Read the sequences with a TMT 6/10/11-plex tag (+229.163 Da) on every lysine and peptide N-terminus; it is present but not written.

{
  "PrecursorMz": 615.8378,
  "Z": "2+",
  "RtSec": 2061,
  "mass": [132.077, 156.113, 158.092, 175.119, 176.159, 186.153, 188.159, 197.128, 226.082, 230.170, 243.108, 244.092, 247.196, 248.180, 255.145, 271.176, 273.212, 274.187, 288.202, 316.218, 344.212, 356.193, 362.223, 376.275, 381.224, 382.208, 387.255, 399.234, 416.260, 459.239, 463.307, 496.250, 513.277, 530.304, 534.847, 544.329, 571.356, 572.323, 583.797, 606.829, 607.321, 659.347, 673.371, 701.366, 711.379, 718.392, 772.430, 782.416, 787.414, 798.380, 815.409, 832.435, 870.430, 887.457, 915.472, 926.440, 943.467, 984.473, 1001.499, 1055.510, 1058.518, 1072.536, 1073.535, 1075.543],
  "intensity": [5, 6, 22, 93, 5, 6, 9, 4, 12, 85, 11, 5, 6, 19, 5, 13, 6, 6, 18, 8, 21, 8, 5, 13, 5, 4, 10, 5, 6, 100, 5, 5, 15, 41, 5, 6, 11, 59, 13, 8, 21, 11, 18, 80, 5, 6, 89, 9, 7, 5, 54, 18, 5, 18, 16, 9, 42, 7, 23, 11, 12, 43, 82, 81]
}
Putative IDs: {"NDLENQLR": "99%"}
Theoretical neutral mass: 1229.6567 Da | Cleavages seen: 7 of 7 | Residues the ladder does not order: none
Annotation: 158.09 (y(1)-17); 175.12 (y(1)); 226.08 (EN-18 internal); 230.17 (tag ion); 243.11 (NQ internal); 244.09 (EN internal); 271.18 (y(2)-17); 288.20 (y(2)); 316.22 (a(1)); 344.21 (b(1)); 356.19 (NQL internal); 399.23 (y(3)-17); 416.26 (y(3)); 459.24 (b(2)); 513.28 (y(4)-17); 530.30 (y(4)); 544.33 (a(3)); 572.32 (b(3)); 606.83 (p-18^2); 607.32 (p-17^2); 659.35 (y(5)); 673.37 (a(4)); 701.37 (b(4)); 772.43 (y(6)); 787.41 (a(5)); 798.38 (b(5)-17); 815.41 (b(5)); 870.43 (y(7)-17); 887.46 (y(7)); 915.47 (a(6)); 926.44 (b(6)-17); 943.47 (b(6))

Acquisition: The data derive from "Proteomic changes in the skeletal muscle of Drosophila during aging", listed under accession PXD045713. The sample under study is from Drosophila melanogaster. Sample conditions: run type: fraction series; strain: w1118; material: thorax (skeletal muscle), male; mixed conditions: age 1 week and 8 weeks; fraction: 6. Proteins were subjected to digestion with trypsin. The fragmentation method was HCD, and the measurements were made on Orbitrap Fusion.